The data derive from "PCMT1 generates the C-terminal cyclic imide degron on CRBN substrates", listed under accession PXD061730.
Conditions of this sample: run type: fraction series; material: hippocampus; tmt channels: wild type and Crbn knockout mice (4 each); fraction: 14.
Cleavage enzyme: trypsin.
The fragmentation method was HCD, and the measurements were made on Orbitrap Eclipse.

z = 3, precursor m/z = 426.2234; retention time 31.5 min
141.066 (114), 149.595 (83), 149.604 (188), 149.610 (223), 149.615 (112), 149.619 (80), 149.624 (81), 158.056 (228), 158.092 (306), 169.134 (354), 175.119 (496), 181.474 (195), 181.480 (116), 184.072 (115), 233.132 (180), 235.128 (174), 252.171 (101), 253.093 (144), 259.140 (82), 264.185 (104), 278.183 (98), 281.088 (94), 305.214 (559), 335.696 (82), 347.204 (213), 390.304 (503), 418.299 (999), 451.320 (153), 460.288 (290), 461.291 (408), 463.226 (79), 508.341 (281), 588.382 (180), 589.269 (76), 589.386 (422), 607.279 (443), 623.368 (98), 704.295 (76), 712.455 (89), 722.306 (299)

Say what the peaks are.
175.12: y1 +R; 463.23: y4 +NSS; 607.28: y6 +GS; 722.31: y7 +N(deam); 418.30: b1 +(tmtpro)-L; 278.18: b2^2 +H; 335.70: b3^2 +N(deam); 158.09: y1-17; 589.27: y6-18; 704.30: y7-18; 390.30: a1; 305.21: tag ion

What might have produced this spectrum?
(tmtpro)-LHN(deam)GSNSSR
Confidence: confident